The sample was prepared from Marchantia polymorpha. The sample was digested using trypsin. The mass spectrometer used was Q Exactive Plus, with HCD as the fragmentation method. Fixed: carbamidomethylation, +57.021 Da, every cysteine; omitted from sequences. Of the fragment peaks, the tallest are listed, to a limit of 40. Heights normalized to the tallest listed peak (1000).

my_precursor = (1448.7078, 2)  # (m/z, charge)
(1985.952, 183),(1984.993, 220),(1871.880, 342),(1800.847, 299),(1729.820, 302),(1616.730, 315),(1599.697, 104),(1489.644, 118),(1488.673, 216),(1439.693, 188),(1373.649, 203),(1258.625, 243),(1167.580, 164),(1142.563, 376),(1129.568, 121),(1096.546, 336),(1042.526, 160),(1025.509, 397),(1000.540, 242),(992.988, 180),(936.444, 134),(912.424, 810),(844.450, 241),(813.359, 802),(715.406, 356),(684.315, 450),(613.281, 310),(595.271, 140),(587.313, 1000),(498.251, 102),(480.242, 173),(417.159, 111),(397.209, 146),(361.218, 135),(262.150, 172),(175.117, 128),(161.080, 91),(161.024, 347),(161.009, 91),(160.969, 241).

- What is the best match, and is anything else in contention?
  * [Gln->pyro-Glu]-QIATTDAEVLAALQDDEEGVEKPEVSR | 0.99

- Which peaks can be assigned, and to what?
  175.12 is y1; 262.15 is y2; 361.22 is y3; 397.21 is b4; 417.16 is TDAE internal; 480.24 is b5-H2O; 498.25 is b5; 587.31 is y5; 595.27 is b6-H2O; 613.28 is b6; 684.32 is b7; 715.41 is y6; 813.36 is b8; 844.45 is y7; 912.42 is b9; 936.44 is y17++; 992.99 is y18++; 1000.54 is y9; 1025.51 is b10; 1042.53 is y19++; 1096.55 is b11; 1129.57 is y10; 1142.56 is y21++; 1167.58 is b12; 1258.63 is y11; 1373.65 is y12; 1439.69 is p-H2O++; 1488.67 is y13; 1599.70 is y14-NH3; 1616.73 is y14; 1729.82 is y15; 1800.85 is y16; 1871.88 is y17; 1984.99 is y18

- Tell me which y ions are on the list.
  y1, y2, y3, y5, y6, y7, y9, y10, y11, y12, y13, y14, y15, y16, y17, y18, y19 and y21.

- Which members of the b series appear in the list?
  b4, b5, b6, b7, b8, b9, b10, b11 and b12.

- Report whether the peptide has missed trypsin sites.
  None present.